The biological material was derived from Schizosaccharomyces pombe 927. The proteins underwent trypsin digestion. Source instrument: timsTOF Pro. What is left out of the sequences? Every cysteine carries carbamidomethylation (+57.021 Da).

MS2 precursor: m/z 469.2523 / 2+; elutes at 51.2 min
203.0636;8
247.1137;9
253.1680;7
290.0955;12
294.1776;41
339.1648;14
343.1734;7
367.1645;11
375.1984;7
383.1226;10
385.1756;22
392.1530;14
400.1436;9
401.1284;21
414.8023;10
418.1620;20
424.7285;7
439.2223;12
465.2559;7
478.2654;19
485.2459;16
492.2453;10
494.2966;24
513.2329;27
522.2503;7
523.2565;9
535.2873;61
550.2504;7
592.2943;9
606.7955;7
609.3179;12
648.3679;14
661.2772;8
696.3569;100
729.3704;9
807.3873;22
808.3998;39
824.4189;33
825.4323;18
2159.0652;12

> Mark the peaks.
294.1776 (y2+) | 494.2966 (y4+) | 609.3179 (y5+) | 696.3569 (y6+) | 824.4189 (y7+) | 592.2943 (y5-NH3+) | 807.3873 (y7-NH3+) | 513.2329 (b5-H2O+) | 290.0955 (internal-SDS)

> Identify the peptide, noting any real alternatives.
1) LQSDSIFK (0.99)